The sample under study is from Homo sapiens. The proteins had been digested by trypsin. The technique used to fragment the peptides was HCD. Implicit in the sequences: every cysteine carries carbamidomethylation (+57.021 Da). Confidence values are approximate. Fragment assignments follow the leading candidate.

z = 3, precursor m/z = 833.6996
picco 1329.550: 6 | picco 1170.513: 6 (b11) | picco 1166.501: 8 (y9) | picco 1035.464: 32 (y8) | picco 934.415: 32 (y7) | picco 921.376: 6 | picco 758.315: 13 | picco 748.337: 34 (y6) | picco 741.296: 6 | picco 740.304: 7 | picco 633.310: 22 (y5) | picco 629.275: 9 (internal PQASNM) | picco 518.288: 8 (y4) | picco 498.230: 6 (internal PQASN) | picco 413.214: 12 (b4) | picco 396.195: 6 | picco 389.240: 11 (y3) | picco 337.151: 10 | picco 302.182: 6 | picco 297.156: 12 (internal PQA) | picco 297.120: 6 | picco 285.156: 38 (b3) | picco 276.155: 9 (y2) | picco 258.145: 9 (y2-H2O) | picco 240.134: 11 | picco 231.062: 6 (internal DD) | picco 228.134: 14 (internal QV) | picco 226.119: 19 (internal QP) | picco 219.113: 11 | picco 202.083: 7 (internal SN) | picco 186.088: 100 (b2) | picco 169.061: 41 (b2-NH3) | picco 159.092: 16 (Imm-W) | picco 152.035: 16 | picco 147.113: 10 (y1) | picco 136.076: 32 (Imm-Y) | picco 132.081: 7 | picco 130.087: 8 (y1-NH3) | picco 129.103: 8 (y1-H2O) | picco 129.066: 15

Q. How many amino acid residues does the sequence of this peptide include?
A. It contains 21 residues.

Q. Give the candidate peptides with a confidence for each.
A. GQVQPQASNMEYMTWDDELEK
Estimated probability: 99%
Lower-ranked matches: nothing close

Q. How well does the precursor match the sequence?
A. By calculation the m/z is 833.6983, which means an error of +1.6 ppm.

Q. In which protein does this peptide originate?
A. Cysteine-rich secretory protein LCCL domain-containing 2 (CRISPLD2, Q9H0B8), residues 68 to 88.

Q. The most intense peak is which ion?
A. The peak at m/z 186.088 is assigned to b2, which represents the first 2 residues (GQ), charge 1+.

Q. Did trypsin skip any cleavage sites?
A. None were missed.